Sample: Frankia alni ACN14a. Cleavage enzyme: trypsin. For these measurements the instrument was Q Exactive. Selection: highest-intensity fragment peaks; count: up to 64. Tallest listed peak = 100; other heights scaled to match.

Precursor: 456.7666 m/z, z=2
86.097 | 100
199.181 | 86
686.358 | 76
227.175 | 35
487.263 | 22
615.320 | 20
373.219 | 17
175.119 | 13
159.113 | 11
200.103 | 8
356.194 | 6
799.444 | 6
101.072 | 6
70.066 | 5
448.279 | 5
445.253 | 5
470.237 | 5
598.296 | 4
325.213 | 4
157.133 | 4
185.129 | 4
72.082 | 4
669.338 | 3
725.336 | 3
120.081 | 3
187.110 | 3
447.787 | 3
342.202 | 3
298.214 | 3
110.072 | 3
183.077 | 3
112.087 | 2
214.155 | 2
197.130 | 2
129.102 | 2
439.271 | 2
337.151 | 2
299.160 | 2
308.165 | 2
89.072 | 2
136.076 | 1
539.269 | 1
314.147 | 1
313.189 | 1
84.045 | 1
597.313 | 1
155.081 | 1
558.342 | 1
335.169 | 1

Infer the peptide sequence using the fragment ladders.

The 2+ precursor ion, m/z 456.7666, has neutral mass 911.519 Da.

The y ions, taken from the C-terminus, build up from water plus a proton (19.018):
y1 175.119: +156.101 = R
y3 373.219: +198.100 = a gap (could be P + T, in either order)
y4 487.263: +114.044 = N
y5 615.320: +128.057 = Q
y6 686.358: +71.038 = A
y7 799.444: +113.086 = L/I
Difference between MH+ and the last y ion: 113.08 = L/I

Starting from a proton (1.007), the b series reads from the N-terminus:
b2 227.175: +226.168 = a gap consistent with L/I + L/I
b3 298.214: +71.039 = A

Result: LLAQN{198.100}R, incomplete where a mass is shown. Mass does not tell L from I, so L stands for either.

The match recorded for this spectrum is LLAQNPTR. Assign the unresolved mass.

- PT: calculated 198.100, observed 198.100
The whole peptide comes to 911.519 Da, against 911.519 measured.

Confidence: 0.99
What each peak is:
175.119  y1
373.219  y3
487.263  y4
615.320  y5
308.165  y5^2
686.358  y6
799.444  y7
227.175  b2
298.214  b3
356.194  y3-NH3
470.237  y4-NH3
597.313  y5-H2O
598.296  y5-NH3
299.160  y5-H2O^2
669.338  y6-NH3
335.169  y6-NH3^2
199.181  a2
157.133  internal LA-CO
185.129  internal LA
200.103  internal AQ
313.189  internal LAQ
314.147  internal AQN
70.066  imm(P)
84.045  imm(Q-NH3)
86.097  imm(L/I)
101.072  imm(Q)
112.087  imm(R-NH3)